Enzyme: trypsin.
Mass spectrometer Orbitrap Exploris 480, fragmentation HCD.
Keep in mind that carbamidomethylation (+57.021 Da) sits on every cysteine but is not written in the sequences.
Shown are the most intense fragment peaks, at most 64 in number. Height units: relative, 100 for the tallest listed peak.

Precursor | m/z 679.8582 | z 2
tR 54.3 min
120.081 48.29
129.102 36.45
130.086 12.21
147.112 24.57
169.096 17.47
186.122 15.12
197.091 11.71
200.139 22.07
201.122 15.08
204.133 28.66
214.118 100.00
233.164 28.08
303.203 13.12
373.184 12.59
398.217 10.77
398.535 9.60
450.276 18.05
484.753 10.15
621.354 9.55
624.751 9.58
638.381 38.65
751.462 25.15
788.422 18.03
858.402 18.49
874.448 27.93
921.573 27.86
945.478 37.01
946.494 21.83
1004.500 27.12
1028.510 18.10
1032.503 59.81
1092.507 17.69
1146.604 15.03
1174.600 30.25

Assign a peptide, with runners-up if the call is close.
VNLSAFNYFVGK (prob. 0.99)

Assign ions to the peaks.
120.08 immonium F | 129.10 y1-H2O | 130.09 y1-NH3 | 147.11 y1 | 186.12 a2 | 197.09 b2-NH3 | 201.12 int. LS | 204.13 y2 | 214.12 b2 | 303.20 y3 | 450.28 y4 | 874.45 y7 | 945.48 y8 | 1032.50 y9

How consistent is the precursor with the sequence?
We calculate m/z 679.8588, so the error is -0.9 ppm.

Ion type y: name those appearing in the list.
y1, y2, y3, y4, y7, y8 and y9.

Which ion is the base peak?
The signal at m/z 214.118 corresponds to b2, namely the first 2 residues (VN), charge 1+.